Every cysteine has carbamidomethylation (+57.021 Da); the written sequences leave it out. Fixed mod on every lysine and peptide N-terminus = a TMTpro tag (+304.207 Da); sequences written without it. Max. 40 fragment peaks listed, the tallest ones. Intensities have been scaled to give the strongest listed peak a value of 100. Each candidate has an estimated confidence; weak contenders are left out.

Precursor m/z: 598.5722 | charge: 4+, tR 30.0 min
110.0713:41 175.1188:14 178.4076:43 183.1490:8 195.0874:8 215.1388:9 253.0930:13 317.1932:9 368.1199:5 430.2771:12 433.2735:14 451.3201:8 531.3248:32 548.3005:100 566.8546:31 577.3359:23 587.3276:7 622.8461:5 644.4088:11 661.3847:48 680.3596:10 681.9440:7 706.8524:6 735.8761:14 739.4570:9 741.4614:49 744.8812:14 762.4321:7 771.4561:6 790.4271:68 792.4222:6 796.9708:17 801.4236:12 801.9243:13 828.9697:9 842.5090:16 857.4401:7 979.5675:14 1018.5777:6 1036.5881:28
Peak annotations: y1 +R (175.1188), y3 +AA (317.1932), y4 +L (430.2771), y5 +T (531.3248), y6 +L (644.4088), y7 +P (741.4614), y8 +T (842.5090), y9 +H (979.5675), y10 +G (1036.5881), y11^2+ +H (587.3276), y12^2+ +A (622.8461), y13^2+ +D (680.3596), y14^2+ +E (744.8812), y15^2+ +I (801.4236), b2 +GA (433.2735), b3 +D (548.3005), b4 +L (661.3847), b5 +E (790.4271), b11^2+ (706.8524), y10-H2O (1018.5777), y14-H2O^2+ (735.8761), y15-H2O^2+ (792.4222), a5 (762.4321), HG internal (195.0874), LT internal (215.1388), imm H (110.0713), y15^2+ isotope (801.9243)
First choice: GADLEIEDAHGHTPLTLAAR
Estimated confidence: 99%
Also possible: n/a
Molecular formula: C97[13C]7H168N28[15N]2O34 | Error: +3.4 ppm | Matched intensity: 75% | Bonds covered: 17 of 19 | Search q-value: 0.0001 | Measured neutral mass: 2390.260 Da | Order not shown by the fragments: G1-A2

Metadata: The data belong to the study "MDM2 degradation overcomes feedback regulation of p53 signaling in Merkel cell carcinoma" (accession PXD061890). The sample was obtained from Homo sapiens. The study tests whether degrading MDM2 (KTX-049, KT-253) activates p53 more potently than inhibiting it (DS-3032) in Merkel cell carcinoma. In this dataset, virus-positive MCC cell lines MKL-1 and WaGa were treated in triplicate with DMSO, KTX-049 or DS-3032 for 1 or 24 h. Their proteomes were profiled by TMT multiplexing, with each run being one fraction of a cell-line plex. The digestion used trypsin. Instrument: Orbitrap Fusion Lumos, HCD.